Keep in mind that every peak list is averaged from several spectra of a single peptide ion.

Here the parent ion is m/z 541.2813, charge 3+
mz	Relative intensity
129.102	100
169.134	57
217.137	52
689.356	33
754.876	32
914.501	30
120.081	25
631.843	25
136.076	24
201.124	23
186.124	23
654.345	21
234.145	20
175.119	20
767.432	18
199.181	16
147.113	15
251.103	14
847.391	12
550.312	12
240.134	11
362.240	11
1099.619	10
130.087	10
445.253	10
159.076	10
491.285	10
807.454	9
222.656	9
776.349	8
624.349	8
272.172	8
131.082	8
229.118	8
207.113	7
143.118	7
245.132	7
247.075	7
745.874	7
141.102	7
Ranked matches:
1. IMDYGKFLYEKSK (confidence 99%)
Chemical formula: C76H116N16O21S | Calculated monoisotopic mass: 1620.8222 Da | Explained intensity: 66% | Backbone bonds with an ion: 11 of 12
Explained peaks: 120.081 is imm. F, 129.102 is y1-H2O, 130.087 is y1-NH3, 136.076 is imm. Y, 147.113 is y1, 186.124 is GK internal, 217.137 is a2, 234.145 is y2, 245.132 is b2, 247.075 is MD internal, 362.240 is y3, 491.285 is y4, 550.312 is y9(2+), 631.843 is y10(2+), 654.345 is y5, 689.356 is y11(2+), 745.874 is y12-H2O(2+), 754.876 is y12(2+), 767.432 is y6, 914.501 is y7, 1099.619 is y9

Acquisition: The analysed material came from Escherichia coli. The fragmentation method was HCD.